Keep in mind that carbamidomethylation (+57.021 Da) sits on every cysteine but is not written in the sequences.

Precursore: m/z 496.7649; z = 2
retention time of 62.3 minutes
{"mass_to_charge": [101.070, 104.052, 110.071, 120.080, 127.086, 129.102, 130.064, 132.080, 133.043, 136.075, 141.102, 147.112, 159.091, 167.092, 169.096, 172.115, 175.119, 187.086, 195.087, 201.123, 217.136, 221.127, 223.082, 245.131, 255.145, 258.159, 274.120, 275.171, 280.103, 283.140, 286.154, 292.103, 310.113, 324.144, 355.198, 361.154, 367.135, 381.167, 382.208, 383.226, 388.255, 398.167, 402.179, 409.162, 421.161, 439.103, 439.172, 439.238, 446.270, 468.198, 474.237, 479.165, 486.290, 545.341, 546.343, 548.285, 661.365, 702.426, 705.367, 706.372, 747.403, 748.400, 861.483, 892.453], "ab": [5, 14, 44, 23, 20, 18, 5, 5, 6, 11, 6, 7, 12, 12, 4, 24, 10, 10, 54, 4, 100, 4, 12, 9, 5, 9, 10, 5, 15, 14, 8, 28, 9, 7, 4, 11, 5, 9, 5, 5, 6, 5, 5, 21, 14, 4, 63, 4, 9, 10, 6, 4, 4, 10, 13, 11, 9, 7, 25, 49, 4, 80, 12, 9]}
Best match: MISLCLQK
Chance of being right: 0.99
Modifications: only the fixed ones
Calculated mass: 991.5195 Da
Precursor error: -4.2 ppm
Explained intensity: 32%
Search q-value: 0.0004
Protein: Serine/threonine-protein kinase OSR1 (OXSR1, O95747)
Stretches of unproven order: none
What each peak is: 217.136 (a2+) | 748.400 (y6+) | 129.102 (y1-H2O+) | 104.052 (Imm-M) | 861.483 (y7+) | 361.154 (internal SLC) | 548.285 (y4+) | 661.365 (y5+) | 245.131 (b2+) | 147.112 (y1+) | 388.255 (y3+) | 474.237 (internal ISLC) | 133.043 (Imm-C(cam)) | 275.171 (y2+) | 402.179 (internal CLQ) | 101.070 (Imm-Q)

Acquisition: The sample is from Homo sapiens. Sample details: material: retinal pigment epithelium, organelle-enriched fraction; clinical group: early AMD (Minnesota Grading System stage 2). The enzyme used for digestion was trypsin. Analysis was carried out on Orbitrap Fusion Lumos.